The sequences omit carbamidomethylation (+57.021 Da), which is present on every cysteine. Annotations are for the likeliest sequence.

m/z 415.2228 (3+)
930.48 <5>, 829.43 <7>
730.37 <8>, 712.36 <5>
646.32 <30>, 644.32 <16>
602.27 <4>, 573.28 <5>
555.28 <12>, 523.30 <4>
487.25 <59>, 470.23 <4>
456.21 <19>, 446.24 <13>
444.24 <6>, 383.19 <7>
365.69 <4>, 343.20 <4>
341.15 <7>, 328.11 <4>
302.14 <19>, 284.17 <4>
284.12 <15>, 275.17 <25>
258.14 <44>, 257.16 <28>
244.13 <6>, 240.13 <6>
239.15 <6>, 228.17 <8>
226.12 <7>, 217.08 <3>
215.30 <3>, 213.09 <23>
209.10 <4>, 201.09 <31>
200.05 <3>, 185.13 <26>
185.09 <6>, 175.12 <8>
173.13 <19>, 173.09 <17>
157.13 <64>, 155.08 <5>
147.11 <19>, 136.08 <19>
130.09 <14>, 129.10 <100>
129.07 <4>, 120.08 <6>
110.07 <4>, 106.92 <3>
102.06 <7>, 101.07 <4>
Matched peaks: 101.07 -> immonium Q | 102.06 -> immonium E | 129.10 -> y1-H2O | 130.09 -> y1-NH3 | 147.11 -> y1 | 157.13 -> a2 | 185.13 -> b2 | 244.13 -> y4²⁺ | 257.16 -> y2-H2O | 258.14 -> y2-NH3 | 275.17 -> y2 | 284.12 -> int AET-H2O | 302.14 -> int AET | 328.11 -> int DPD | 341.15 -> int PDQ | 365.69 -> y6²⁺ | 444.24 -> int TVKD | 456.21 -> int KDPD | 470.23 -> y4-NH3 | 487.25 -> y4 | 602.27 -> y5 | 712.36 -> y6-H2O | 730.37 -> y6 | 829.43 -> y7 | 930.48 -> y8
Interpretation: LAETVKDPDQK, probability 99%
Elemental formula: C53H90N14O20
Calculated mass: 1242.6456 Da
Protein match: UTP--glucose-1-phosphate uridylyltransferase (NCU02797, Q7SEL5)
Protein positions: 55-65
Taxon: Neurospora crassa
Residues whose order the peaks leave open: L1-A2, P8-D9

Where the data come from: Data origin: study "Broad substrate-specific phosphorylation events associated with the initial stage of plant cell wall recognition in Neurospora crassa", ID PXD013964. The biological material was derived from Neurospora crassa. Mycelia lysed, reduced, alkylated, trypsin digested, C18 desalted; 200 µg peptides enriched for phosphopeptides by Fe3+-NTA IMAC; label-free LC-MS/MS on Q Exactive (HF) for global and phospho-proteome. Sample conditions: strain: FGSC 2489; genotype: wild type; medium: Vogel's salts, pre-grown on 2% sucrose; treatment: D-xylose; dose: 2 mM; time: 2 minute. Protein digestion was performed with trypsin.